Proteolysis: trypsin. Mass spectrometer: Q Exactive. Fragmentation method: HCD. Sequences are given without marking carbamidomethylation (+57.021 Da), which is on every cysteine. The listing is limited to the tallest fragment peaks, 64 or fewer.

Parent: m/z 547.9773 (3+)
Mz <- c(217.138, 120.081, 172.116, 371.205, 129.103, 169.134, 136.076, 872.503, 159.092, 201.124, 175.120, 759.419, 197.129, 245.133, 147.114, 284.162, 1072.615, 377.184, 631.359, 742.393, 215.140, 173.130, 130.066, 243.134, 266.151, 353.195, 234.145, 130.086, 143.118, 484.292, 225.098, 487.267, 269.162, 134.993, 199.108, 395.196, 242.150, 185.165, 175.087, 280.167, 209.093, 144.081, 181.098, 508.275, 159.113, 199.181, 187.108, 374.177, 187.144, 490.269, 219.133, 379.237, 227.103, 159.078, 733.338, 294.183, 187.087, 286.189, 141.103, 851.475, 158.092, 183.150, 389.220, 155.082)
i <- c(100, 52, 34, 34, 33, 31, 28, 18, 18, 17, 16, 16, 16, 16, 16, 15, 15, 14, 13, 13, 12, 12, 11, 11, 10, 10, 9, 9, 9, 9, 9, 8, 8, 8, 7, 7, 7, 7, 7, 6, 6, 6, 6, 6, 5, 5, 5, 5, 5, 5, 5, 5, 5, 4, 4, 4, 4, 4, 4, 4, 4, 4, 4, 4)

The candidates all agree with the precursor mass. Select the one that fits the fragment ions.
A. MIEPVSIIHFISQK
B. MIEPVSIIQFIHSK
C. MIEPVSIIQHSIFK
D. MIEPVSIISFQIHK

B, which is MIEPVSIIQFIHSK. b and y ion matches: 6 for A, 10 for B, 8 for C and 6 for D.

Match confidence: almost certain
Peak annotations: 217.138 (a_2) | 120.081 (immonium F) | 371.205 (y_3) | 129.103 (y_1-H2O) | 169.134 (int. PV-CO) | 872.503 (y_7) | 201.124 (int. SI) | 759.419 (y_6) | 197.129 (int. PV) | 245.133 (b_2) | 147.114 (y_1) | 284.162 (int. PVS) | 1072.615 (y_9) | 631.359 (y_5) | 742.393 (y_6-NH3) | 215.140 (int. IE-CO) | 173.130 (int. SI-CO) | 243.134 (int. IE) | 266.151 (int. PVS-H2O) | 353.195 (y_3-H2O) | 234.145 (y_2) | 130.086 (y_1-NH3) | 484.292 (y_4) | 225.098 (int. HS) | 199.108 (int. EP-CO) | 242.150 (int. IQ) | 209.093 (int. EP-H2O) | 159.113 (int. VS-CO) | 187.108 (int. VS) | 374.177 (b_3) | 227.103 (int. EP) | 389.220 (int. IQF)